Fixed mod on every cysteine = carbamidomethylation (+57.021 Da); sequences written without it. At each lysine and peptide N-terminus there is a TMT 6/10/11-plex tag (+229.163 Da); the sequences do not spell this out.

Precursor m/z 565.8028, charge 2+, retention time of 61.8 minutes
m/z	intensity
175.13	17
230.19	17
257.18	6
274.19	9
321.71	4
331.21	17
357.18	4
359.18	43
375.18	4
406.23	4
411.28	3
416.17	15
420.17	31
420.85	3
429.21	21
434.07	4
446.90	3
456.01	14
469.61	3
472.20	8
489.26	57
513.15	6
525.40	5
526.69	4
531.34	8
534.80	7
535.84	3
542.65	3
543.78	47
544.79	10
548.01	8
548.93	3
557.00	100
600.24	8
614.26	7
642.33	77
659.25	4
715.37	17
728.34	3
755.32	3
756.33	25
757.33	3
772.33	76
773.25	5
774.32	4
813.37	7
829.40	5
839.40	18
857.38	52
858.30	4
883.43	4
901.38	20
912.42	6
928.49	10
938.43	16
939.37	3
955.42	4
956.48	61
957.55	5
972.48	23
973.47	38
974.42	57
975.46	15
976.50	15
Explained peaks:
* 175.13 = y(1) +R
* 274.19 = y(2) +V
* 375.18 = y(3) +T
* 489.26 = y(4) +N
* 715.37 = y(6) +PE
* 772.33 = y(7) +G
* 359.18 = b(1) +E
* 416.17 = b(2) +G
* 513.15 = b(3) +P
* 642.33 = b(4) +E
* 756.33 = b(5) +N
* 857.38 = b(6) +T
* 956.48 = b(7) +V
* 257.18 = y(2)-17
* 357.18 = y(3)-18
* 472.20 = y(4)-17
* 600.24 = y(5)-18
* 755.32 = y(7)-17
* 839.40 = b(6)-18
* 938.43 = b(7)-18
* 331.21 = a(1)
* 728.34 = a(5)
* 829.40 = a(6)
* 928.49 = a(7)
* 557.00 = parent-18^2
* 757.33 = b(5) isotope
* 773.25 = y(7) isotope
* 858.30 = b(6) isotope
* 957.55 = b(7) isotope
Rank 1: EGPENTVR (prob. 99%)
Error: -1.8 ppm
Protein: Tether containing UBX domain for GLUT4 (Aspscr1, A6HLH6)
Measured neutral mass: 1129.591 Da

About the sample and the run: Source organism: Rattus norvegicus. The sample: strain: Han Wistar (RjHan:WI); time: 12 weeks on diet; diet: CDAA and CSAA animals mixed in one TMT plex. The protease here was trypsin. The measurements used Orbitrap Fusion Lumos as the mass spectrometer and CID for fragmentation. Expect fragment mass errors of up to 0.5 m/z.